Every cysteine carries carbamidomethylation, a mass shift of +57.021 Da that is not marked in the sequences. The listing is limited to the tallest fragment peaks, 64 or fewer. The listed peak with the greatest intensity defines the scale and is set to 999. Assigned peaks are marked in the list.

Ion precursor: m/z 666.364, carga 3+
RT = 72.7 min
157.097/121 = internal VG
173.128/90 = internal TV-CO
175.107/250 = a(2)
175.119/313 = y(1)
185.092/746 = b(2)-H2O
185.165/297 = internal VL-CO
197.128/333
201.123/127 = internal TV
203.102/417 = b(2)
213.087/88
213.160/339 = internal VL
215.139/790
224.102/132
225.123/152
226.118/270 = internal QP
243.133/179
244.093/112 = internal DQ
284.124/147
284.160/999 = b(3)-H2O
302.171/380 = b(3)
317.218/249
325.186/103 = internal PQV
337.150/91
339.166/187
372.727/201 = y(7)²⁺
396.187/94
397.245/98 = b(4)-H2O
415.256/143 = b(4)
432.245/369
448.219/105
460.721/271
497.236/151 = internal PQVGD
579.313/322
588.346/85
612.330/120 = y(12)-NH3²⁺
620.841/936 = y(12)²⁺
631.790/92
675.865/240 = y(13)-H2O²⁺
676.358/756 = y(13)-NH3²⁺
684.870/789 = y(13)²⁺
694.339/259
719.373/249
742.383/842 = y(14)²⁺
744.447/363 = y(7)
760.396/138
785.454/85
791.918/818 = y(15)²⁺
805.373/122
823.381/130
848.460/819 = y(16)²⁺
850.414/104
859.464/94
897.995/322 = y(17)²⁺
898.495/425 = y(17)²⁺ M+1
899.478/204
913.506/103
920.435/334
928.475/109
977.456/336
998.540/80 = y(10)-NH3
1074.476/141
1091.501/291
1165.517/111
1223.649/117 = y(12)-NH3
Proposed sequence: TTVLVDQPQVGDSAAALRR (prob. 0.99)
Modified residues: none
Molecular formula: C84H145N27O29
Calculated mass: 1996.0702 Da
Bonds covered: 8 of 18
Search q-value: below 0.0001
From protein: Phosphate-specific transport system accessory protein PhoU (phoU, Q5LS18)
Measured neutral mass: 1996.070 Da

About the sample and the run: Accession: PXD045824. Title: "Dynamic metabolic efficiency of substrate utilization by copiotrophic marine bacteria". The study's record names Alteromonas macleodii and Ruegeria pomeroyi DSS-3. Recorded for this sample: strain: DSS-3; material: cells; medium: glucose + acetate. Digest: trypsin. Spectra were acquired on Orbitrap Fusion.